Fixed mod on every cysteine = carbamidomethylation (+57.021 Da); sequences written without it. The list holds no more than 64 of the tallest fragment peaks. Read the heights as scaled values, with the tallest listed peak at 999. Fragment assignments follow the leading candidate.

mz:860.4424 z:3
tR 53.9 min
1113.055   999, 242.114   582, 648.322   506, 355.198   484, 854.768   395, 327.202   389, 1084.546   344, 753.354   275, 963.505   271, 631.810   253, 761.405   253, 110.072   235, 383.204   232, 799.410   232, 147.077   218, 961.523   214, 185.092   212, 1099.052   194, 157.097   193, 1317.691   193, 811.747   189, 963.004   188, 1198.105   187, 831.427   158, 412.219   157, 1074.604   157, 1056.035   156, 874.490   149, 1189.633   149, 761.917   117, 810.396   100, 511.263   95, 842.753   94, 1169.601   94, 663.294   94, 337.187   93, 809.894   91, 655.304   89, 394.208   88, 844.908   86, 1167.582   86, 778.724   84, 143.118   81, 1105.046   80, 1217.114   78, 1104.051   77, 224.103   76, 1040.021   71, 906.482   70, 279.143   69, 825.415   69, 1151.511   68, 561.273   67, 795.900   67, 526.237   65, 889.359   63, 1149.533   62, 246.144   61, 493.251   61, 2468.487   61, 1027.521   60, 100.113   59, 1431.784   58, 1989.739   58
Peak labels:
147.077 → y1 +Q
246.144 → y2 +V
383.204 → y3 +H
511.263 → y4 +Q
648.322 → y5 +H
761.405 → y6 +L
874.490 → y7 +I
961.523 → y8 +S
1074.604 → y9 +L
1189.633 → y10 +D
1317.691 → y11 +Q
963.004 → y18²⁺
1027.521 → y19²⁺ +E
1056.035 → y20²⁺ +G
1084.546 → y21²⁺ +G
1113.055 → y22²⁺ +G
1169.601 → y23²⁺ +L
1198.105 → y24²⁺ +G
831.427 → y25³⁺ +P
185.092 → b2 +SP
242.114 → b3 +G
355.198 → b4 +L
412.219 → b5 +G
655.304 → b8 +GGE
1149.533 → b14
631.810 → b15²⁺ +I
753.354 → b17²⁺ +QD
809.894 → b18²⁺ +L
1099.052 → b23²⁺
1167.582 → b24²⁺ +H
1217.114 → b25²⁺ +V
493.251 → y4-H2O
1104.051 → y22-H2O²⁺
224.103 → b3-H2O
337.187 → b4-H2O
394.208 → b5-H2O
157.097 → a2
327.202 → a4
854.768 → prec-NH3³⁺
110.072 → Imm-H
810.396 → b18²⁺ M+1
963.505 → y18²⁺ M+1
Potential peptides:
1. SPGLGGGEGGSHGVIQDLSILHQHVQ [confident]
Chemical formula: C110H175N35O37
Calculated monoisotopic mass: 2578.2888 Da
Protein match: Zinc finger protein 281 (ZNF281, Q9Y2X9)
Precursor neutral mass: 2578.305 Da
Residues whose order the peaks leave open: G9-V14

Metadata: Species sampled: Homo sapiens. Conditions of this sample: strain: U2OS; material: cells; extract: SUMO-modified peptides enriched; method: Q Exactive HF, fractionated; fraction: fraction 4. Fragmentation | HCD.